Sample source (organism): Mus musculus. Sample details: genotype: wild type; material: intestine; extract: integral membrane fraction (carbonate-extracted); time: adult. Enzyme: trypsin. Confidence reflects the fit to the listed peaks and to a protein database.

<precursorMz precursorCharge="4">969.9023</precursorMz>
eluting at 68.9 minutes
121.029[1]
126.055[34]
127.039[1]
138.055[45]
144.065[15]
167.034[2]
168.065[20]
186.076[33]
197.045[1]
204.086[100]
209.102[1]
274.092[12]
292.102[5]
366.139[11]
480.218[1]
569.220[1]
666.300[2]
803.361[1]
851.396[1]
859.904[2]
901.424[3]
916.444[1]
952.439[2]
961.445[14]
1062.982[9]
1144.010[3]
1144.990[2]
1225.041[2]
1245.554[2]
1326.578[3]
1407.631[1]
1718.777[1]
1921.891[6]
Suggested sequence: AHAEAWHLYN[Glycan:HexNAc6Hex4NeuAc1]STYR
Assignment confidence: strong, 90%
Monoisotopic mass: 3875.5791 Da
Mass error: +0.3 ppm
Intensity explained: 84%
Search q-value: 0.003
Organism: Mus musculus
Interpreted peaks:
121.029[1] (n/a)
126.055[34] (n/a)
127.039[1] (n/a)
138.055[45] (ox HexNAc fragment)
144.065[15] (ox HexNAc fragment)
167.034[2] (n/a)
168.065[20] (ox HexNAc-2H2O)
186.076[33] (ox HexNAc-H2O)
197.045[1] (n/a)
204.086[100] (ox HexNAc)
209.102[1] (b2)
274.092[12] (ox NeuAc-H2O)
292.102[5] (ox NeuAc)
366.139[11] (ox HexHexNAc)
480.218[1] (b5)
569.220[1] (n/a)
666.300[2] (b6)
803.361[1] (b7)
851.396[1] (n/a)
859.904[2] (Y0²⁺)
901.424[3] (n/a)
916.444[1] (b8)
952.439[2] (n/a)
961.445[14] (Y1²⁺)
1062.982[9] (Y2²⁺)
1144.010[3] (Y3²⁺)
1144.990[2] (n/a)
1225.041[2] (Y4²⁺)
1245.554[2] (n/a)
1326.578[3] (n/a)
1407.631[1] (n/a)
1718.777[1] (Y0)
1921.891[6] (Y1)